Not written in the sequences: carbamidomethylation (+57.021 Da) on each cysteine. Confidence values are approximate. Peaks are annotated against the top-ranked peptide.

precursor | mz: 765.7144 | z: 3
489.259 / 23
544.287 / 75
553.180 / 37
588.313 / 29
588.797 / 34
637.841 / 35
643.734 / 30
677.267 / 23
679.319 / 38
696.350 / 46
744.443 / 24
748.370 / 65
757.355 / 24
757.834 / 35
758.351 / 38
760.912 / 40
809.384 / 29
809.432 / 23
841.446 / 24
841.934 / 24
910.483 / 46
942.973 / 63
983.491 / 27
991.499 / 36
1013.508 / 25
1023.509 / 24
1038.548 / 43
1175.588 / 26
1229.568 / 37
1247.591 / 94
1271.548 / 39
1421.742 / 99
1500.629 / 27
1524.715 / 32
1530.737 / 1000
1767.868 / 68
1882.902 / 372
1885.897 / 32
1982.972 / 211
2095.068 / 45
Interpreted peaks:
  696.350 y6
  809.432 y7
  910.483 y8
  1038.548 y9
  1175.588 y10
  588.313 y10++
  637.841 y11++
  1421.742 y12
  760.912 y13++
  1767.868 y15
  1882.902 y16
  991.499 y17++
  2095.068 y18
  679.319 y6-NH3
Best hit: EAIVN[Deamidated]SCVFVHQTLHQANAR [95%]
Mods: deamidation on N5
Chemical formula: C98H155N31O31S
Error: -0.5 ppm
Matched intensity: 31%
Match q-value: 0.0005
Protein's organism: Mus musculus

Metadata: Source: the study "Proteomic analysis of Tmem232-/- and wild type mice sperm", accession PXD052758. This sample is of Mus musculus origin. Sample conditions: material: sperm from caudal epididymis; time: 8 weeks old; multiplexed genotypes: Tmem232 knockout and wild type. The digest was prepared with trypsin. Run on timsTOF Pro. Fragment peaks have been charge-reduced to 1+ wherever their charge could be determined.